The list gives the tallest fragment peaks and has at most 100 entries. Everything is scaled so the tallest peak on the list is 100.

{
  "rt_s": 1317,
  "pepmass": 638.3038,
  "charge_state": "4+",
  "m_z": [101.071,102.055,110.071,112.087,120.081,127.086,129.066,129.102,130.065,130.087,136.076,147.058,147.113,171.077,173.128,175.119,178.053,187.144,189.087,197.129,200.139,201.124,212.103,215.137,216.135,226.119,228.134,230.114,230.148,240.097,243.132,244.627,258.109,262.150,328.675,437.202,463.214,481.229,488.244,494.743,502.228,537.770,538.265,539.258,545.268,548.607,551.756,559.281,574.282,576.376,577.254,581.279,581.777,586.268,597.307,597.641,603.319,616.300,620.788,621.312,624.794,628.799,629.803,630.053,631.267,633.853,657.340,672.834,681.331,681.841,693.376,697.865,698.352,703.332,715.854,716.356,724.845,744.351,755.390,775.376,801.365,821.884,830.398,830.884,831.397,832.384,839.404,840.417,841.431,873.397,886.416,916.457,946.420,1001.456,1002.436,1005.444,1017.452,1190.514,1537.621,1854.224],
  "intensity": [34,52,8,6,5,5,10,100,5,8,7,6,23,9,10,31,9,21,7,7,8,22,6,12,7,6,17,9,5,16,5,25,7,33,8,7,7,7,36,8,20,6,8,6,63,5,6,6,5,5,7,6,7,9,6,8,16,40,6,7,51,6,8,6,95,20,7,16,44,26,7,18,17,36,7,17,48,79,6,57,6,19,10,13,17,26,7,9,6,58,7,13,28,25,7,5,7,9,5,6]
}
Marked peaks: y(1) +R (175.119), y(2) +S (262.150), y(4) +PE (488.244), y(4)++ (244.627), y(5) +G (545.268), y(6) +A (616.300), y(7) +S (703.332), y(8) +E (832.384), y(9) +N (946.420), y(10)++ +K (537.770), y(11)++ +S (581.279), y(12)++ +S (624.794), y(13)++ +L (681.331), y(14)++ +S (724.845), y(15)++ +T (775.376), y(16)++ +Q (839.404), b(4) (502.228), b(5) +E (631.267), b(6) +I (744.351), b(7) +E (873.397), b(7)++ (437.202), b(8) +Q (1001.456), b(9)++ +T (551.756), y(13)-NH3++ (672.834), y(14)-H2O++ (715.854), y(16)-H2O++ (830.398), y(16)-NH3++ (830.884), b(10)-H2O++ (586.268), a(1) (102.055), a(6) (716.356), internal AG (129.066), internal TS-H2O (171.077), internal SL-CO (173.128), internal TS (189.087), internal SL (201.124), internal QT-H2O (212.103), internal EI-CO (215.137), internal SK (216.135), internal AGP (226.119), internal QT (230.114), internal EQ-H2O (240.097), internal EI (243.132), internal EQ (258.109), immonium Q (101.071), immonium R-NH3 (112.087), y(11)++ 13C (581.777)
Proposed sequence: ERSEEIEQTSLSSKNESAGPESR
Match probability: 99%
Modifications: none
Elemental formula: C101H168N32O45
Theoretical neutral mass: 2549.1841 Da
Matched intensity: 66%
Bonds covered: 18 of 22
Taxon: Homo sapiens
Neutral mass: 2549.186 Da
Order taken from the database: E1-E4, P20-E21

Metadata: Species: Homo sapiens. Experimental condition: material: ejaculated spermatozoa. The digesting enzyme was trypsin. Fragmented by HCD.